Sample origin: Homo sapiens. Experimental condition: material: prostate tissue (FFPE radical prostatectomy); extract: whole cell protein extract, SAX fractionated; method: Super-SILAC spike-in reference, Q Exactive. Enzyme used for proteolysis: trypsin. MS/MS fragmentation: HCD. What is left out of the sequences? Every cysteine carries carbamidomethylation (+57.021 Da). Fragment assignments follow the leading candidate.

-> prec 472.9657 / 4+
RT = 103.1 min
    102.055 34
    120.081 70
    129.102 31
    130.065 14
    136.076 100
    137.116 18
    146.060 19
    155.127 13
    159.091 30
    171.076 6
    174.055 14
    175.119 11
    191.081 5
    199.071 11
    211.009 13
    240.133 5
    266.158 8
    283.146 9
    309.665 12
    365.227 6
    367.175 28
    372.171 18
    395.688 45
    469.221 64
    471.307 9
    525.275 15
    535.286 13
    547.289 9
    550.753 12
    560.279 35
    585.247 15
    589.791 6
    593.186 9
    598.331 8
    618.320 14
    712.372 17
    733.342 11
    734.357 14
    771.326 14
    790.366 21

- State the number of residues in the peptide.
  It contains 15 residues.

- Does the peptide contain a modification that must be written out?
  Yes, it bears deamidation on N10.

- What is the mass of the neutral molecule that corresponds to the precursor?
  The calculation (m/z − 1.00728) × 4 returns 1887.834 Da.

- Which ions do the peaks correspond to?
  175.119  y1
547.289  y4
618.320  y5
309.665  y5^2
733.342  y6
367.175  y6^2
790.366  y7
395.688  y7^2
469.221  y8^2
550.753  y9^2
199.071  b2-H2O
585.247  b5-H2O
771.326  b6-H2O
102.055  a1
120.081  Imm-F
136.076  Imm-Y
159.091  Imm-W

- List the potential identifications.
  #1 ESEKEWYFGN[Deamidated]ADKER, 99%

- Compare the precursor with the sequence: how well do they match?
  The m/z should be 472.9642 in theory, so the error is +3.3 ppm.

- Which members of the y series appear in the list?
  y1, y4, y5, y6, y7, y8 and y9.

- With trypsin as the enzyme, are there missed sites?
  2 (after K4 and K13).